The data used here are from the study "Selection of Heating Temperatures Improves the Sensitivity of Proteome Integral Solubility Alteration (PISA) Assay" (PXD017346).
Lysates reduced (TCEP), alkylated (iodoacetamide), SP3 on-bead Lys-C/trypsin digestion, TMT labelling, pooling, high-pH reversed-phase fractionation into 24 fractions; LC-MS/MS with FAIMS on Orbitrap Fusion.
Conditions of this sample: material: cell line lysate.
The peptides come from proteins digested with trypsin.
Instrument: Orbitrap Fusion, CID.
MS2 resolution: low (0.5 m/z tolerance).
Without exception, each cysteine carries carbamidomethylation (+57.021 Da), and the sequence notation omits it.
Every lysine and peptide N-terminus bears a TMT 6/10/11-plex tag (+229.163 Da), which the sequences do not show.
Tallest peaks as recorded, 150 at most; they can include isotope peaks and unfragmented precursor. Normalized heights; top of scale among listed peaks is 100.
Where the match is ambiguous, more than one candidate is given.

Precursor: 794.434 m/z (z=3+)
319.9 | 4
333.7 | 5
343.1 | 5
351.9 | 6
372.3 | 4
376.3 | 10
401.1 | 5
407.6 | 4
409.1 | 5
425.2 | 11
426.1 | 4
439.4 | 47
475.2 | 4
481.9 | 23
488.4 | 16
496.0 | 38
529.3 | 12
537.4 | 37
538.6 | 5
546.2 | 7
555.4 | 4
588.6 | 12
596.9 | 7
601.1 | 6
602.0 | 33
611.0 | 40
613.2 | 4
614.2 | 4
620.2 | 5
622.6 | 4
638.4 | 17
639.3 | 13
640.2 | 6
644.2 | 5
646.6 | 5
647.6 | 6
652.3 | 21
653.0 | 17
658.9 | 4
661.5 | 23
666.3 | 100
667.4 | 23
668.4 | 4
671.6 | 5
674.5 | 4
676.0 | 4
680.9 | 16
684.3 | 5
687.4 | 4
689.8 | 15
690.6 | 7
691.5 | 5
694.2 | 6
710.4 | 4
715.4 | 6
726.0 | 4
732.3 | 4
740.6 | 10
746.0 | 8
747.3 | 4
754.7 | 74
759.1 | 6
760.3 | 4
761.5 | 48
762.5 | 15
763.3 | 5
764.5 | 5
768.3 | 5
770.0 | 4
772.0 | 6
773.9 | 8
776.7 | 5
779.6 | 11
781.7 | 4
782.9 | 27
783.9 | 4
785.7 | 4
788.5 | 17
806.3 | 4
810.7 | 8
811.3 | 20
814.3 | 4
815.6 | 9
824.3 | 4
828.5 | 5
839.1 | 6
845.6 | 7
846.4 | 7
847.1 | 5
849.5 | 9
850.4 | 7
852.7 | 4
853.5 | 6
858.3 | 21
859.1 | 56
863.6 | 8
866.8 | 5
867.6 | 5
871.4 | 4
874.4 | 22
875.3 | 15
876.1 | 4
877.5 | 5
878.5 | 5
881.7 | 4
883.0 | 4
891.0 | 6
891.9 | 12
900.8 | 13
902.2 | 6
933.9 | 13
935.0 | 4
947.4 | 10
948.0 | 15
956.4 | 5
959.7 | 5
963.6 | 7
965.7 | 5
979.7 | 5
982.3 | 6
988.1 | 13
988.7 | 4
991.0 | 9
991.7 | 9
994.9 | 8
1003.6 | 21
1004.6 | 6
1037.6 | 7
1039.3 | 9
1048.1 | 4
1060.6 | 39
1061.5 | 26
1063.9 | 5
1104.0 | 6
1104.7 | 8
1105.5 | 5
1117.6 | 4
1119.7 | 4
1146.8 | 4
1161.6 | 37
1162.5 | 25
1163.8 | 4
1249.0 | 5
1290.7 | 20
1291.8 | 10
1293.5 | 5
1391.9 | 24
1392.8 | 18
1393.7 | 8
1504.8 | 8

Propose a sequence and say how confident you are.
IWHPNITETGEICLSLLR
Match probability: 0.99

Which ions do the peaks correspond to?
439.4 -> b5^2 | 488.4 -> y4 | 496.0 -> b6^2 | 529.3 -> b2 | 611.0 -> b8^2 | 638.4 -> a3 | 652.3 -> b9-H2O^2 | 661.5 -> b9^2 | 666.3 -> b3 | 667.4 -> b3+i | 680.9 -> b10-H2O^2 | 689.8 -> b10^2 | 754.7 -> b11^2 | 761.5 -> y6 | 762.5 -> y6+i | 788.5 -> parent-H2O^3 | 811.3 -> b12^2 | 849.5 -> a5 or y15-H2O^2 | 858.3 -> y15^2 | 877.5 -> b5 | 891.0 -> b13^2 | 947.4 -> b14^2 | 991.0 -> b15^2 | 1003.6 -> y8 | 1004.6 -> y8+i | 1060.6 -> y9 | 1061.5 -> y9+i | 1161.6 -> y10 | 1162.5 -> y10+i | 1290.7 -> y11 | 1291.8 -> y11+i | 1504.8 -> y13

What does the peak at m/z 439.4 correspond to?
Ion b5^2 is the peak at m/z 439.4: the first 5 residues (IWHPN), charge 2+.